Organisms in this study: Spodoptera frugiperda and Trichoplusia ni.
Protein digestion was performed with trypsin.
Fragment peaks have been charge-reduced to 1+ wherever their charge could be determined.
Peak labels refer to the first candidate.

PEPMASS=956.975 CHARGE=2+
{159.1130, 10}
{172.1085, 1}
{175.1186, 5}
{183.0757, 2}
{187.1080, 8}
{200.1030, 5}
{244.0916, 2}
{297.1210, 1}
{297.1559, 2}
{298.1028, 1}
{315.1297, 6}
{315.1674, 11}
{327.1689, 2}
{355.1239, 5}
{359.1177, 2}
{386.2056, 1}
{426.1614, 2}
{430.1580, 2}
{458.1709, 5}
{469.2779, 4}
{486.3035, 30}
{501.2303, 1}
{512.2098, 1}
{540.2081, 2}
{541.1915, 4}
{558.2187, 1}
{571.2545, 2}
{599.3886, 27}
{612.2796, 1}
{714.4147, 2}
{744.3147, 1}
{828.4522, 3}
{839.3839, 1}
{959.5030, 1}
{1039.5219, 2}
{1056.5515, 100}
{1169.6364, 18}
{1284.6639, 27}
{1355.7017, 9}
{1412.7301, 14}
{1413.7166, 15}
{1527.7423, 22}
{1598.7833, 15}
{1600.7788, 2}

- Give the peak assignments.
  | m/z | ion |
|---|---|
| 175.1186 | y1 |
| 486.3035 | y4 |
| 599.3886 | y5 |
| 714.4147 | y6 |
| 828.4522 | y7 |
| 959.5030 | y8 |
| 1056.5515 | y9 |
| 1169.6364 | y10 |
| 1284.6639 | y11 |
| 1355.7017 | y12 |
| 1412.7301 | y13 |
| 1527.7423 | y14 |
| 1598.7833 | y15 |
| 187.1080 | b2 |
| 315.1674 | b3 |
| 386.2056 | b4 |
| 501.2303 | b5 |
| 744.3147 | b8 |
| 469.2779 | y4-NH3 |
| 1039.5219 | y9-NH3 |
| 297.1559 | b3-H2O |
| 839.3839 | b9-H2O |
| 159.1130 | a2 |
| 172.1085 | internal QA-CO |
| 200.1030 | internal QA |
| 244.0916 | internal AN[Deamidated]G |
| 315.1297 | internal QAN[Deamidated] |
| 359.1177 | internal N[Deamidated]GAD |
| 458.1709 | internal PMND |
| 571.2545 | internal PMNDI |

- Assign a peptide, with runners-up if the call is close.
  SVQAN[Deamidated]GADLPMNDIPTLR
Confidence: secure
Other candidates: none

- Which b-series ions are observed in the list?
  b2, b3, b4, b5 and b8.